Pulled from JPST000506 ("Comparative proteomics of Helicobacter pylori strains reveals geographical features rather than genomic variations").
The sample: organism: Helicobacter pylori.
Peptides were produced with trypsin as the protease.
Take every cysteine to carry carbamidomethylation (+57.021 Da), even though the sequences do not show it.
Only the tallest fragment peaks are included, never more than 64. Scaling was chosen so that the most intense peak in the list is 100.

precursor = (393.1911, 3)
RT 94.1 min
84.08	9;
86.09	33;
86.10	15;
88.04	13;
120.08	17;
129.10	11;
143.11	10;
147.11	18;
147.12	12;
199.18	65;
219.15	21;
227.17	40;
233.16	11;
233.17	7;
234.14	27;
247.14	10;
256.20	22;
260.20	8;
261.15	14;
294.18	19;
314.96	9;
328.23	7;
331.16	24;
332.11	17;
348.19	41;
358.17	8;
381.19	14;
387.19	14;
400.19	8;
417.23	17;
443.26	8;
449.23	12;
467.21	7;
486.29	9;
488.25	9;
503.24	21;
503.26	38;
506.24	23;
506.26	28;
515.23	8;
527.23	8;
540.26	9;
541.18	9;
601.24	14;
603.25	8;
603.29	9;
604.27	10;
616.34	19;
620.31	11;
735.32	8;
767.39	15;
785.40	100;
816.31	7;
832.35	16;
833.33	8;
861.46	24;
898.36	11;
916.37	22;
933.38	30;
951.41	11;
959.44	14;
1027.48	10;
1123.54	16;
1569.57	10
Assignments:
- 234.14: y_2
- 348.19: y_3
- 449.23: y_4
- 506.26: y_5
- 620.31: y_6
- 735.32: y_7
- 951.41: y_9
- 227.17: b_2
- 328.23: b_3
- 129.10: y_1-H2O
- 331.16: y_3-NH3
- 488.25: y_5-H2O
- 832.35: y_8-H2O
- 833.33: y_8-NH3
- 933.38: y_9-H2O
- 540.26: b_5-H2O
- 387.19: precursor-H2O+++
- 332.11: int(TN[Deamidated]D)
- 84.08: imm. K-NH3
- 86.09: imm. L/I
Candidates:
1. LLTN[Deamidated]DNGTNSK | very likely
2. LLTNDN[Deamidated]GTNSK | long shot
Positional isomers that this scan does not fully resolve.
Modifications: deamidation on N4
Chemical formula: C47H80N14O21
Precursor error: -9.1 ppm
Matched intensity: 33%
Cleavages seen: 8 of 10
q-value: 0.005
Order not shown by the fragments: S10-K11